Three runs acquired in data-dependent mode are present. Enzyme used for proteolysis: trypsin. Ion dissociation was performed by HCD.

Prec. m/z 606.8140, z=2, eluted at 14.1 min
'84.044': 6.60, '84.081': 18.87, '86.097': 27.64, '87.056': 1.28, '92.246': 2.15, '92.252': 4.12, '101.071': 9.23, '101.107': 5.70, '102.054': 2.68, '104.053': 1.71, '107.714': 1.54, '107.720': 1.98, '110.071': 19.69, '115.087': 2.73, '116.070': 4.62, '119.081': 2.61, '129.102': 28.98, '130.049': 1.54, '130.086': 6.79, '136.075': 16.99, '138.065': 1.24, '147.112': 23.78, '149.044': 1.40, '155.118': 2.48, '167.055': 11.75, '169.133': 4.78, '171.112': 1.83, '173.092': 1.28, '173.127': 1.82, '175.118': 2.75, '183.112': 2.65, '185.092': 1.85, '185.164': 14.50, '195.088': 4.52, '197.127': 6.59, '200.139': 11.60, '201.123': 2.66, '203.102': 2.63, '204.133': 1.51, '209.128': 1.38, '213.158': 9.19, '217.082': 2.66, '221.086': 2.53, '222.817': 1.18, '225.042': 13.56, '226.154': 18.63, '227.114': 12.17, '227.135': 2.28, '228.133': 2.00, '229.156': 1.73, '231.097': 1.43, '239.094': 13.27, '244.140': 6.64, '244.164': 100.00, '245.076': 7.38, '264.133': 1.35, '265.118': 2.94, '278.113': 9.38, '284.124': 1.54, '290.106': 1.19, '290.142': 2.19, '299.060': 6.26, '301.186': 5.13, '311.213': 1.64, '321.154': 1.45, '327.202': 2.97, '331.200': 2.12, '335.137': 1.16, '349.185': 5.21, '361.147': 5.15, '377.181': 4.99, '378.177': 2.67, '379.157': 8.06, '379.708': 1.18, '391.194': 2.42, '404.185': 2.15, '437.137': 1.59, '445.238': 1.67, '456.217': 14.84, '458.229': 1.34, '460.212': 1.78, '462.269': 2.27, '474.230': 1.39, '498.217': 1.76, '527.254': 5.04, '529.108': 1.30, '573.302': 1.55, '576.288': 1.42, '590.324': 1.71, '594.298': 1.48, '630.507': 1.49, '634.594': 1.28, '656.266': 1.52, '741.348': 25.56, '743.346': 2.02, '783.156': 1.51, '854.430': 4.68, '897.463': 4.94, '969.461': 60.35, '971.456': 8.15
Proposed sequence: SRPDAVDLDPK
Confidence in the match: 0.99
Next best: none found
Explained intensity: 54%
Backbone bonds with an ion: 7 of 10
Precursor neutral mass: 1211.613 Da
Stretches of unproven order: S1-R2, P3-D4, V6-D7
Fragment ions:
mz,ion
147.112,y1 +K
244.164,y2 +P
244.140,b2 +SR
456.217,b4 +PD
527.254,b5 +A
264.133,b5^2+
741.348,b7 +VD
854.430,b8 +L
969.461,b9 +D
129.102,y1-H2O
130.086,y1-NH3
226.154,y2-H2O
227.135,y2-NH3
227.114,b2-NH3
171.112,internal-AV
284.124,internal-PDA
498.217,internal-PDAVD
84.081,imm K-NH3
86.097,imm L/I
101.107,imm K